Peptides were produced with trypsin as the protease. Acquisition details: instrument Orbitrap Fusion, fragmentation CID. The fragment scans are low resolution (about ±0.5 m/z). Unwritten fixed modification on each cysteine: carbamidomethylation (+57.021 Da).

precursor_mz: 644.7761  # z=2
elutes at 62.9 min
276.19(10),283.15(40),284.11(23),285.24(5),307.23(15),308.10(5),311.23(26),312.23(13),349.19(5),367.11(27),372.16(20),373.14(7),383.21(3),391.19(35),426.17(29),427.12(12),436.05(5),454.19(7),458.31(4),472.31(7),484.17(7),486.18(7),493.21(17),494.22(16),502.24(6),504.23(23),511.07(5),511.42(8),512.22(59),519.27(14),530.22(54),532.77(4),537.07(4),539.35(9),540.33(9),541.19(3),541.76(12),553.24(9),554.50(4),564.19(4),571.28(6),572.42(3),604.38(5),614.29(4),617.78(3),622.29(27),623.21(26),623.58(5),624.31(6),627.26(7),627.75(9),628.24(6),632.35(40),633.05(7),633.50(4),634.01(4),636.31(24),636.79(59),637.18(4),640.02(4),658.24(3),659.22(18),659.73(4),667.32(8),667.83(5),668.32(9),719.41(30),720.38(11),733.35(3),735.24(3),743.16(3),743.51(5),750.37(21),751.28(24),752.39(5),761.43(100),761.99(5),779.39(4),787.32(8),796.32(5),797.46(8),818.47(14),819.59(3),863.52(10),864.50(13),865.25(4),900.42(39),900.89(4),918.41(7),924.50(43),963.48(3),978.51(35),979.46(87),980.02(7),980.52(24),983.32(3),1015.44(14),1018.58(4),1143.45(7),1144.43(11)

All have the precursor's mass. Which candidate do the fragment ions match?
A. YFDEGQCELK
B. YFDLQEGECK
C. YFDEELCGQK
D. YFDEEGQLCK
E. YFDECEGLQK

It's B: YFDLQEGECK.

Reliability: near certain, 99%
Peaks accounted for: [(283.15, "a2"), (307.23, "y2"), (311.23, "b2"), (426.17, "b3"), (493.21, "y4"), (539.35, "b4"), (604.38, "y5-H2O"), (622.29, "y5"), (667.32, "b5"), (733.35, "y6-NH3"), (750.37, "y6"), (779.39, "b6-NH3"), (796.32, "b6"), (863.52, "y7"), (978.51, "y8")]